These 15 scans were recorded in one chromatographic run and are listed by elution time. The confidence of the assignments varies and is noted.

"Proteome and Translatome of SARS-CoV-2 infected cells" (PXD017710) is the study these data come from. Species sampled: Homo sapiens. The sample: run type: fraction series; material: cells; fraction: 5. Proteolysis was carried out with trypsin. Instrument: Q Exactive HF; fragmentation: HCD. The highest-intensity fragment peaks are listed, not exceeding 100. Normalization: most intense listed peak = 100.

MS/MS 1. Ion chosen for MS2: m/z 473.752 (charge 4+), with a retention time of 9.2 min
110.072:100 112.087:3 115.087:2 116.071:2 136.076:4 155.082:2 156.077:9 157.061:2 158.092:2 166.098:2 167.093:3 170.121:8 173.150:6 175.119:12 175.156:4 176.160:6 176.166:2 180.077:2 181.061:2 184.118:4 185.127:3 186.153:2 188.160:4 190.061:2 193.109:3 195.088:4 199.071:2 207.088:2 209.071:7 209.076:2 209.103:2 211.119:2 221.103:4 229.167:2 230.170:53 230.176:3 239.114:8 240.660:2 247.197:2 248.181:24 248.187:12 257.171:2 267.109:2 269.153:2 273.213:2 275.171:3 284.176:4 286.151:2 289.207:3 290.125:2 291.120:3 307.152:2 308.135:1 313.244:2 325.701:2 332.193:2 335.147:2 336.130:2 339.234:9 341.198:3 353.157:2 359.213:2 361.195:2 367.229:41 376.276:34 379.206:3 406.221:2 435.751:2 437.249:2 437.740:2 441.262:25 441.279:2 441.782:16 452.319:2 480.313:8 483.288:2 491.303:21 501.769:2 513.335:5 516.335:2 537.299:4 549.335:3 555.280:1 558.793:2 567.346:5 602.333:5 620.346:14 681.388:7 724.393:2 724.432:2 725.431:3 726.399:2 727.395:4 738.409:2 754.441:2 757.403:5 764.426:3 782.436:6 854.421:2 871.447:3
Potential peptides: no peptide assigned
Neutral mass: 1890.979 Da

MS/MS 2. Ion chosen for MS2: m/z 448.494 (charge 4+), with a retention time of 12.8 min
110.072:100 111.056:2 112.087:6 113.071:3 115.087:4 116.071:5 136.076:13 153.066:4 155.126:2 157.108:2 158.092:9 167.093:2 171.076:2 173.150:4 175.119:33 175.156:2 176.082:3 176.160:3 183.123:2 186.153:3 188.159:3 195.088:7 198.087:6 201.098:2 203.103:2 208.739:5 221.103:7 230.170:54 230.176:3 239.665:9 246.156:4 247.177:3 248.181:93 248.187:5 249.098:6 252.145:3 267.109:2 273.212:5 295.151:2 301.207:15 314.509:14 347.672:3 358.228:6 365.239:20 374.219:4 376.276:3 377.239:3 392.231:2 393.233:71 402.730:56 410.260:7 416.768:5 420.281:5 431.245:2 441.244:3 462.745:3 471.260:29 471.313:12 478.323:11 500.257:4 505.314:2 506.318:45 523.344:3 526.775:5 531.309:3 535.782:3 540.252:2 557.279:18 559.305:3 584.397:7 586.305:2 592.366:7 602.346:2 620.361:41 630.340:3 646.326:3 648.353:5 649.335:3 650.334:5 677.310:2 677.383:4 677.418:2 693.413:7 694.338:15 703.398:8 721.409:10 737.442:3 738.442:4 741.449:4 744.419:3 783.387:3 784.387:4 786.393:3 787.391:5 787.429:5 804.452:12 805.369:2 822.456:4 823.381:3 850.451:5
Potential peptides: no reliable match
Neutral mass: 1789.947 Da

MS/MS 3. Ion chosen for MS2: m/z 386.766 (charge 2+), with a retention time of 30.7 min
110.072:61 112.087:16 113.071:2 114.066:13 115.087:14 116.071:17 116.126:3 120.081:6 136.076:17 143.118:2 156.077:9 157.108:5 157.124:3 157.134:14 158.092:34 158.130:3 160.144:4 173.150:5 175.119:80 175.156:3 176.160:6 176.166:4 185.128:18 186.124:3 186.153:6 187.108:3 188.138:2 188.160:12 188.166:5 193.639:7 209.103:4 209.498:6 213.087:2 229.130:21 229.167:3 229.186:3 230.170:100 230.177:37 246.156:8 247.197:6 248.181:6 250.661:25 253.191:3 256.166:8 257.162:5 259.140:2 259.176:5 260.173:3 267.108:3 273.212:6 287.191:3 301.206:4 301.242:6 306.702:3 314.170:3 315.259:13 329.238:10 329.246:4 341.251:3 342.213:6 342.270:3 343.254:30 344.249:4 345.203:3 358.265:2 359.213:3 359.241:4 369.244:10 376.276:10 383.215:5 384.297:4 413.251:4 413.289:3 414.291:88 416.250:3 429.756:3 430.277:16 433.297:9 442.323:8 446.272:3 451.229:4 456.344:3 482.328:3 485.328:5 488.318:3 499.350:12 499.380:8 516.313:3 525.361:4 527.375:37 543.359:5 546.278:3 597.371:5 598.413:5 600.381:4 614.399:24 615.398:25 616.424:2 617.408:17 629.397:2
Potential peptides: not identified
Neutral mass: 771.517 Da

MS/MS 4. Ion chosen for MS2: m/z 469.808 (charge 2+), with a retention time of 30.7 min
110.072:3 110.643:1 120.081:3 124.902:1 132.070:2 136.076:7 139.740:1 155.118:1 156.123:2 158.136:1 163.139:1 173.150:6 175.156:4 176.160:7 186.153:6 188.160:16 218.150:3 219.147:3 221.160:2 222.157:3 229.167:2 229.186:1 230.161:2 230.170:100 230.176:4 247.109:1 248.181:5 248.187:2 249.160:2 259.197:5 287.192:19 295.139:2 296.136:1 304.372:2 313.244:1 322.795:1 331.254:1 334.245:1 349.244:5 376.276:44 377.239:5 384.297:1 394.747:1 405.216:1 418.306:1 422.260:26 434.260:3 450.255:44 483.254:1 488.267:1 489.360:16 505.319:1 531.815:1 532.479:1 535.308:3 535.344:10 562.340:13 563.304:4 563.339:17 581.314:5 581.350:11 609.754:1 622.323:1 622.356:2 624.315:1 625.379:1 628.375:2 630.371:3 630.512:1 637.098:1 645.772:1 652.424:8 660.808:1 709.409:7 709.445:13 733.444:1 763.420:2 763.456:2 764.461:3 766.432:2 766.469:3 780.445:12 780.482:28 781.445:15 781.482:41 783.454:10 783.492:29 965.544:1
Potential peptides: none found
Neutral mass: 937.601 Da

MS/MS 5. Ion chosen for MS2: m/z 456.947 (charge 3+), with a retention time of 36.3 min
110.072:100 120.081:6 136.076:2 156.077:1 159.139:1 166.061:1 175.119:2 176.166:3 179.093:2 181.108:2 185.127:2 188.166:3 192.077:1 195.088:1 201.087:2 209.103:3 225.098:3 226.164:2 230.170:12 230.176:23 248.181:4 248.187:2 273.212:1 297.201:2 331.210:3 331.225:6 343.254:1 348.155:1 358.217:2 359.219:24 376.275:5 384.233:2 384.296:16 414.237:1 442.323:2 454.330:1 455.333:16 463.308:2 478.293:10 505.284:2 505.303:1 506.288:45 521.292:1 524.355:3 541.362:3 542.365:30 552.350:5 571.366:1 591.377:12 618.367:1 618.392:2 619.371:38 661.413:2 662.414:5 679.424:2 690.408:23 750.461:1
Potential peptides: no reliable match
Neutral mass: 1367.819 Da

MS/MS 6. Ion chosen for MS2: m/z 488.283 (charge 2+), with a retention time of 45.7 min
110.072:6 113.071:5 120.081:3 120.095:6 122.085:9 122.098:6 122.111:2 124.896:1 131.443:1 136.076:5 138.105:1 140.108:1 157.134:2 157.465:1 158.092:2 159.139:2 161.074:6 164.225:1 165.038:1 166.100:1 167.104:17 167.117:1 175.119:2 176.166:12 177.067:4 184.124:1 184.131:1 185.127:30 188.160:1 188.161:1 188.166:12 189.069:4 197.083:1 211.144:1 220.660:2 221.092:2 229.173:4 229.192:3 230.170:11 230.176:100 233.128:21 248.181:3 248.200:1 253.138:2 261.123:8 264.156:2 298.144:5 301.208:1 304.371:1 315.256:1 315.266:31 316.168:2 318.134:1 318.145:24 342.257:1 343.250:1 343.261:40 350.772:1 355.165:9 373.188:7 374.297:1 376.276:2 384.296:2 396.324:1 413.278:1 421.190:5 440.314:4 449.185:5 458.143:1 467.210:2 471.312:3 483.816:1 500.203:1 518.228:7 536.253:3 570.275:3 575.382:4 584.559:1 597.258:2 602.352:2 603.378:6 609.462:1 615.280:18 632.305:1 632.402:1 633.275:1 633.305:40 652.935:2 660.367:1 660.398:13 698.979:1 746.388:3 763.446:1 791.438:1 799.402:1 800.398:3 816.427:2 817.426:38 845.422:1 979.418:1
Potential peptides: not identified
Neutral mass: 974.551 Da

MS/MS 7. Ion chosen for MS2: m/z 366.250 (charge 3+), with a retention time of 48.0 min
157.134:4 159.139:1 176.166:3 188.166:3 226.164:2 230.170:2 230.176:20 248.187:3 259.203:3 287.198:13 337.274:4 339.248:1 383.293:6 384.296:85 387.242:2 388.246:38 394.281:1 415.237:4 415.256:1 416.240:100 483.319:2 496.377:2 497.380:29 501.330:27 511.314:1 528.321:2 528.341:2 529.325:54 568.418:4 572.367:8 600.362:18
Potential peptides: unknown
Neutral mass: 1095.728 Da

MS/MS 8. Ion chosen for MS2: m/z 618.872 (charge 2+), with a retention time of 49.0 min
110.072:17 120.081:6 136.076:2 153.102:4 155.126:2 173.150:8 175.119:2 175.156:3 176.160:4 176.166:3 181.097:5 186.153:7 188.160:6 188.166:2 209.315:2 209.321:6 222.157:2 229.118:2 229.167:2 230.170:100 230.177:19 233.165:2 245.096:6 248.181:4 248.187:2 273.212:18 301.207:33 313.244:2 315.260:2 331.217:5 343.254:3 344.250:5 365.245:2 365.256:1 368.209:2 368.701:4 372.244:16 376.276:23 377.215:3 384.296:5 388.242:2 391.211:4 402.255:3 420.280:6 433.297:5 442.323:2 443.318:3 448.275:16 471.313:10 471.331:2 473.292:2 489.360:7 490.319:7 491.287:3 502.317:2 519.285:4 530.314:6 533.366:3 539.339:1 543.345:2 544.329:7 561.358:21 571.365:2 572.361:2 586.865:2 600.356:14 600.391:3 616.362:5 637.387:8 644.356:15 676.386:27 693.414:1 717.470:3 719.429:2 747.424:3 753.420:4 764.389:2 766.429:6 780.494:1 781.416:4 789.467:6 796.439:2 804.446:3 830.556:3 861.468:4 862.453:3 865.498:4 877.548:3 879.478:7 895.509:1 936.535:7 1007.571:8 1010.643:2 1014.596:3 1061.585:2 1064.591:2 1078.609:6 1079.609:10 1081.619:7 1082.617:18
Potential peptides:
1) [TMT6plex]-AAVEFNK[TMT6plex] [80%]
Neutral mass: 1235.729 Da
Fragment assignments:
| m/z | ion |
|---|---|
| 376.276 | y1 |
| 490.319 | y2 |
| 637.387 | y3 |
| 766.429 | y4 |
| 865.498 | y5 |
| 936.535 | y6 |
| 301.207 | b1 |
| 372.244 | b2 |
| 471.313 | b3 |
| 600.356 | b4 |
| 747.424 | b5 |
| 861.468 | b6 |
| 473.292 | y2-NH3 |
| 273.212 | a1 |
| 344.250 | a2 |
| 443.318 | a3 |
| 572.361 | a4 |
| 719.429 | a5 |
| 120.081 | immonium F |
| 230.170 | tag ion |

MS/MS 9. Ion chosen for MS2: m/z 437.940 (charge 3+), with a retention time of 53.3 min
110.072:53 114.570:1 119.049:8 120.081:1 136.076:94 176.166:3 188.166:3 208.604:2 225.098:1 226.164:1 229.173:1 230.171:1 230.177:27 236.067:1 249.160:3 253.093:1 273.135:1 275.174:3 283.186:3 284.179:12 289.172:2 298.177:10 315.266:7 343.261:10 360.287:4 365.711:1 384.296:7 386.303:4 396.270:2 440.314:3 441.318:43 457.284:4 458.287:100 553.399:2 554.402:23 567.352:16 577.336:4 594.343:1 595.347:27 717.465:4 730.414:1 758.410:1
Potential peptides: unidentified
Neutral mass: 1310.798 Da

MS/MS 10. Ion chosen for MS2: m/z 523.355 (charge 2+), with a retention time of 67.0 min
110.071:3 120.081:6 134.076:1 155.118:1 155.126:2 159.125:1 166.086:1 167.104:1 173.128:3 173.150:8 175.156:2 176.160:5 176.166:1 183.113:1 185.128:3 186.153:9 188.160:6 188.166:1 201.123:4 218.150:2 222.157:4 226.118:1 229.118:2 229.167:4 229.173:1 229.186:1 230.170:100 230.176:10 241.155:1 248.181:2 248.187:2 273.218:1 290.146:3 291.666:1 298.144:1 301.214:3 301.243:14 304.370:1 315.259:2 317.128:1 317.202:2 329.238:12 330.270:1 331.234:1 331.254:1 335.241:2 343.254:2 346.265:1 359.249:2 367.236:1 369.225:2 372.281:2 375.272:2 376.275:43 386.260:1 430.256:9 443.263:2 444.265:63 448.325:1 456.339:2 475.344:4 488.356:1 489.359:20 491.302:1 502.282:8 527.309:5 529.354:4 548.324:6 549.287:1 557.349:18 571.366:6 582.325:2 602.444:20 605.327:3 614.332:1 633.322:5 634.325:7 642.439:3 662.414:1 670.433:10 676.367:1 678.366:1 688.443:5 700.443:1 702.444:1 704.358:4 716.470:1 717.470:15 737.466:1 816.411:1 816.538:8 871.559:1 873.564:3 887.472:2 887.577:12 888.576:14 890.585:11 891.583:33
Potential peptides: unassigned
Neutral mass: 1044.695 Da

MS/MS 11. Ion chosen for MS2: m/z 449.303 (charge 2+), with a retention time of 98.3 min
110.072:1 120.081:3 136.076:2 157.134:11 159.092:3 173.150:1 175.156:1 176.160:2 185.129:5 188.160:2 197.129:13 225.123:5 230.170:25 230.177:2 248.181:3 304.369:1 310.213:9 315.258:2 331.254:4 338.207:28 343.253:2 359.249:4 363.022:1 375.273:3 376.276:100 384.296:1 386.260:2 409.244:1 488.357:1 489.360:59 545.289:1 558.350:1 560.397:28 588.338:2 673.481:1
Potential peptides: no peptide assigned
Neutral mass: 896.591 Da

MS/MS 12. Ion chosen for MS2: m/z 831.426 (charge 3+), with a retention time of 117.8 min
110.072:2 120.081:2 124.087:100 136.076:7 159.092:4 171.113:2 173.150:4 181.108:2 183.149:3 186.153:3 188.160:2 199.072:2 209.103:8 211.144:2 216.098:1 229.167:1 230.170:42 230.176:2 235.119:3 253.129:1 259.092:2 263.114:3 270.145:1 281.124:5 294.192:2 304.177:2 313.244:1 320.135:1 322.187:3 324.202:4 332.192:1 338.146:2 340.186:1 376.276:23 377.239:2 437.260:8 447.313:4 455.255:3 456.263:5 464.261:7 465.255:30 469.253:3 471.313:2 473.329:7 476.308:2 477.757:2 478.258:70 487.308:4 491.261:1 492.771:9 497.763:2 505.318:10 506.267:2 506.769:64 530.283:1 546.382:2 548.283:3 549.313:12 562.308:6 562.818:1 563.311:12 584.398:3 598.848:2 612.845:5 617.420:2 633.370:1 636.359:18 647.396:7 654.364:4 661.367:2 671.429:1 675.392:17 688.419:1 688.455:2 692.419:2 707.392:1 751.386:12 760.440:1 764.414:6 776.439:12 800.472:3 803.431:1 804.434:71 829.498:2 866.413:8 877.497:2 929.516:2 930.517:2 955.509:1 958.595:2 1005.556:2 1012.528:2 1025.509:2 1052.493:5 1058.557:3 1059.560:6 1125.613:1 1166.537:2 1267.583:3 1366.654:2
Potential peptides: none found
Neutral mass: 2491.256 Da

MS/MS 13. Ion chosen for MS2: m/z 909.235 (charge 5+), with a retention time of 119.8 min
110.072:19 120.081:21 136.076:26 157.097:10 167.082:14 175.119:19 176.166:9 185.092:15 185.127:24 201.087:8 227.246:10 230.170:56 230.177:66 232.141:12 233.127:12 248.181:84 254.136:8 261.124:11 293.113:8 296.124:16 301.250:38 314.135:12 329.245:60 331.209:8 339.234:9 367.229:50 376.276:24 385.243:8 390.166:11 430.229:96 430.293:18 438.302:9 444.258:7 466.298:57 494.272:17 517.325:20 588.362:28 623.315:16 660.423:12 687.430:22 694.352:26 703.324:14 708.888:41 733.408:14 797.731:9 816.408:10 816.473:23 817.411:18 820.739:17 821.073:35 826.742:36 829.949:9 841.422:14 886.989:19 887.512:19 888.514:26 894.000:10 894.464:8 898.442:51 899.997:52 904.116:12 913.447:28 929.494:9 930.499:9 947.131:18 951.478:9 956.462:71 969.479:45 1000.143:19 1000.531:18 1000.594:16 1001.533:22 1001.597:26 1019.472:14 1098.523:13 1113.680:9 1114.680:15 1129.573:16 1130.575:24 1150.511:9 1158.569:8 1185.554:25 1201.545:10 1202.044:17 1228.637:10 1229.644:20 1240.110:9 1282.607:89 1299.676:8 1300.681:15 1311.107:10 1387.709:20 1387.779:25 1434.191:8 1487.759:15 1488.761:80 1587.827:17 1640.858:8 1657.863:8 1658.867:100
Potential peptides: no reliable match
Neutral mass: 4541.139 Da

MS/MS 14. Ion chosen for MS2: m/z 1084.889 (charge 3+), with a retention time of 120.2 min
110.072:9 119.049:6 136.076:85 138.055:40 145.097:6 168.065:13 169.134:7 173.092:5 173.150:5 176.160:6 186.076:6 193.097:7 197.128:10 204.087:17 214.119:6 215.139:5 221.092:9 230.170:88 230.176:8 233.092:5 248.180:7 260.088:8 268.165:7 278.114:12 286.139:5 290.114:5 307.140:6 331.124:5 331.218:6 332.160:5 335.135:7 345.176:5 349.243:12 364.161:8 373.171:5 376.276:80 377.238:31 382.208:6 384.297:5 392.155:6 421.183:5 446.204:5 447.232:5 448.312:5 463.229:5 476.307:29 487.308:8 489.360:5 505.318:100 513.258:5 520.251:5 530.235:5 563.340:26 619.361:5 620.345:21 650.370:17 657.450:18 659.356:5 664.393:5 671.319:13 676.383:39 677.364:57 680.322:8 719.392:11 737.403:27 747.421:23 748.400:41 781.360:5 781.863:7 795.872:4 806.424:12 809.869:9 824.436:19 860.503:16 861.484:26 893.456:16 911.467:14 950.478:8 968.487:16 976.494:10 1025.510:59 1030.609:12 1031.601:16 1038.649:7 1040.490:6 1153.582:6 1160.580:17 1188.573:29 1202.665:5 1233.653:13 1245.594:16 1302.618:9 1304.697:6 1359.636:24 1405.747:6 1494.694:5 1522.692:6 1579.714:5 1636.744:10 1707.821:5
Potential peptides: unassigned
Neutral mass: 3251.645 Da

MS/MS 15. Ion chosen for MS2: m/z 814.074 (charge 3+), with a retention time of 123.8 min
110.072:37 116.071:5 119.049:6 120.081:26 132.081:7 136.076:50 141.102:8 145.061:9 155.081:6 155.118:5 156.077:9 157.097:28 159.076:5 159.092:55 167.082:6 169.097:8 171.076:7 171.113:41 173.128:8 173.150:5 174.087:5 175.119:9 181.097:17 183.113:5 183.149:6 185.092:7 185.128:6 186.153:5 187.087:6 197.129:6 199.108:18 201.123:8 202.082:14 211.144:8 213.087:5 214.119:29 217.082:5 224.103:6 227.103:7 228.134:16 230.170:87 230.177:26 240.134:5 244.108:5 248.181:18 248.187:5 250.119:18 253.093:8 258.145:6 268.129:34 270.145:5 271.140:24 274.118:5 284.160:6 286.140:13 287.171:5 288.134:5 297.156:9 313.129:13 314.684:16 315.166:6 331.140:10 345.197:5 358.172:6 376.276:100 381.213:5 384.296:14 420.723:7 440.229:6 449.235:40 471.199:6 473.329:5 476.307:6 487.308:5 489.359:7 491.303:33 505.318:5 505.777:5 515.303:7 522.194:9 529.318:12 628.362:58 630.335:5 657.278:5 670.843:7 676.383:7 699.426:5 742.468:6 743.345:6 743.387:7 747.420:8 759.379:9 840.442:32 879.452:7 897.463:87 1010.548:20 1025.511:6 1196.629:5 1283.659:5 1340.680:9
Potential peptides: not identified
Neutral mass: 2439.200 Da